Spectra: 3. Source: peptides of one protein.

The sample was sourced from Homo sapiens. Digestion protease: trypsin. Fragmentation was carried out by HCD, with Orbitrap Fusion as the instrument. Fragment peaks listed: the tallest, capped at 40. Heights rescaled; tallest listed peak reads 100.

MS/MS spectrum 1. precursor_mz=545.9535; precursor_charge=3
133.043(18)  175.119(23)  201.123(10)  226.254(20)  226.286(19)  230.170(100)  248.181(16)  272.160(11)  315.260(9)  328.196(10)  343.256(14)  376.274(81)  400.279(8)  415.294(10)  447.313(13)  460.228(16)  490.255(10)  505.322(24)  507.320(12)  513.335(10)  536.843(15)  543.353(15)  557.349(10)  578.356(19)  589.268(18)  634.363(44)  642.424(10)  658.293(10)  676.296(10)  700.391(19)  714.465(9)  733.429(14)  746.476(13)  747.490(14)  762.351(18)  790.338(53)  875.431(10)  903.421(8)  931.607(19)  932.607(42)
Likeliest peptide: (tmt)-DDESNLVEEK(tmt)
Probability: 0.99
Peak annotations: 376.27 = y1; 505.32 = y2; 634.36 = y3; 733.43 = y4; 460.23 = b2; 589.27 = b3; 676.30 = b4; 790.34 = b5; 903.42 = b6; 658.29 = b4-H2O; 762.35 = a5; 875.43 = a6; 230.17 = tag ion

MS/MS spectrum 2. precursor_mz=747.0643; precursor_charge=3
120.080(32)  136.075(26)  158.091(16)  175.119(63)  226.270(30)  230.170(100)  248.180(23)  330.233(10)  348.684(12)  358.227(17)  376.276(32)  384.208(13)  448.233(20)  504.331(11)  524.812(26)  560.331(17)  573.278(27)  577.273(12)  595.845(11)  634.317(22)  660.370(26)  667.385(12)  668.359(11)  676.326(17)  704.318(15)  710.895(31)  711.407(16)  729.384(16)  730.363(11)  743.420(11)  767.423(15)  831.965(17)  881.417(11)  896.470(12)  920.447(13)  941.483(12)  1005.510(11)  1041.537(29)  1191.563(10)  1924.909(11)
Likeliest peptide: (tmt)-QGK(tmt)FEAAETLEEAAMR
Probability: 0.99
Peak annotations: 175.12 = y1; 448.23 = y4; 577.27 = y5; 920.45 = y8; 1191.56 = y11; 941.48 = y15++; 358.23 = b1; 524.81 = b5++; 560.33 = b6++; 595.85 = b7++; 660.37 = b8++; 710.90 = b9++; 831.97 = b11++; 896.47 = b12++; 158.09 = y1-NH3; 330.23 = a1; 120.08 = F immonium; 230.17 = tag ion

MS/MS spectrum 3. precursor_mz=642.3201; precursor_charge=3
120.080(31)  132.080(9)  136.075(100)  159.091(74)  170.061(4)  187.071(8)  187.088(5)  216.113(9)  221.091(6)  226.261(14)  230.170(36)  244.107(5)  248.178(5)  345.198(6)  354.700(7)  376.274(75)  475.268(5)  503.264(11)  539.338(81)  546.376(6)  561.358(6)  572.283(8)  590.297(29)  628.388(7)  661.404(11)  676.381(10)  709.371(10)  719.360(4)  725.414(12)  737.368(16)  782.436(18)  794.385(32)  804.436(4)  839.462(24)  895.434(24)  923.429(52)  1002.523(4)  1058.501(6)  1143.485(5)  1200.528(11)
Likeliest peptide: (tmt)-DGTSFGEYGGWYK(tmt)
Probability: 0.99
Peak annotations: 376.27 = y1; 539.34 = y2; 725.41 = y3; 782.44 = y4; 839.46 = y5; 1002.52 = y6; 345.20 = b1; 503.26 = b3; 590.30 = b4; 737.37 = b5; 794.39 = b6; 923.43 = b7; 1200.53 = b10; 354.70 = y3-NH3++; 572.28 = b4-H2O; 719.36 = b5-H2O; 475.27 = a3; 709.37 = a5; 895.43 = a7; 187.07 = int(GE); 216.11 = int(GW-CO); 221.09 = int(YG); 244.11 = int(GW); 120.08 = F immonium; 136.08 = Y immonium; 159.09 = W immonium; 230.17 = tag ion

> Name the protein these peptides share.
Kinesin light chain 1 (KLC1, Q07866).

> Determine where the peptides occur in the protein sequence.
DDESNLVEEK (59-68), DGTSFGEYGGWYK (442-454), QGKFEAAETLEEAAMR (477-492).

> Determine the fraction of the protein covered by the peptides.
39 of 573 amino acid residues (7%).